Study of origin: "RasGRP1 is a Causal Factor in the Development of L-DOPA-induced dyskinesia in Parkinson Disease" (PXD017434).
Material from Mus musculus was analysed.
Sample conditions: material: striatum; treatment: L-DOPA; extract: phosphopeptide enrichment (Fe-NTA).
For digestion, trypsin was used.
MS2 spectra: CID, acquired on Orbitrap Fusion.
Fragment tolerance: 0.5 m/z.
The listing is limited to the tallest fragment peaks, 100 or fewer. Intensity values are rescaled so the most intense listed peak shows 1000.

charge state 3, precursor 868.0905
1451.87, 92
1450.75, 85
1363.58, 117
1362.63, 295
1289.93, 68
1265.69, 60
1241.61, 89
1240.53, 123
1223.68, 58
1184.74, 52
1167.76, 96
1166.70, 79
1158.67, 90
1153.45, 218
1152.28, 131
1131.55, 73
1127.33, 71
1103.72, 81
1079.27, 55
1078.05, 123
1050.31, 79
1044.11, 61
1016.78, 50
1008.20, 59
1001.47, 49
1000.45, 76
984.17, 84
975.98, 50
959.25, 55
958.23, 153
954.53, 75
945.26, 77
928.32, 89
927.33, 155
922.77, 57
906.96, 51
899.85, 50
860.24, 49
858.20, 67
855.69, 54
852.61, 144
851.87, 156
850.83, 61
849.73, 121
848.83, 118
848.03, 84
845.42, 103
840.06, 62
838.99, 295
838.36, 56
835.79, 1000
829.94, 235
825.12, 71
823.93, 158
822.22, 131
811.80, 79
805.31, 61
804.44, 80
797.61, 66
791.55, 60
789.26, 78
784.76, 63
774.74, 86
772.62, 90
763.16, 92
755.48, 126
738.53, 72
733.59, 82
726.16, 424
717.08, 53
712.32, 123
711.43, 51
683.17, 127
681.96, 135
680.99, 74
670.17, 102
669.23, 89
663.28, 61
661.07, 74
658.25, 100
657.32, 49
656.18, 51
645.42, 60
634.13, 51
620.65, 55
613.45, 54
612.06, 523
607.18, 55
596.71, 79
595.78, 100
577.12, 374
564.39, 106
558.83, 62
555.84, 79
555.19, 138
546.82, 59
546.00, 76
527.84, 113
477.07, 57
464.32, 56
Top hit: [+229.1629]-LQTHDESSLPLPQPS[+79.9663]PFM[+15.9949]PR
Assignment confidence: probable, 90%
Mods: a TMT 6/10/11-plex tag on the N-terminus, phosphorylation on S15 and oxidation on M18
Elemental formula: C109[13C]4H178N28[15N]O37PS
Intensity explained: 34%
From protein: Regulating synaptic membrane exocytosis protein 1 (Rims1, Q99NE5)
Protein positions: 702-721
Observed mass: 2601.250 Da
Ions assigned: b3-NH3+ or b8-H2O++ at 555.19; b8++ at 564.39; y9++ at 577.12; y5+ at 663.28; b10++ at 669.23; y11++ at 681.96; b11++ at 726.16; b12++ at 774.74; parent-H3PO4+++ at 835.79; b13++ at 838.36; y7+ at 927.33; y7+ iso1 at 928.32; b8+ at 1127.33; y9+ at 1152.28; b9+ at 1240.53; b9+ iso1 at 1241.61; y11+ at 1362.63; y11+ iso1 at 1363.58; b11+ at 1450.75; b11+ iso1 at 1451.87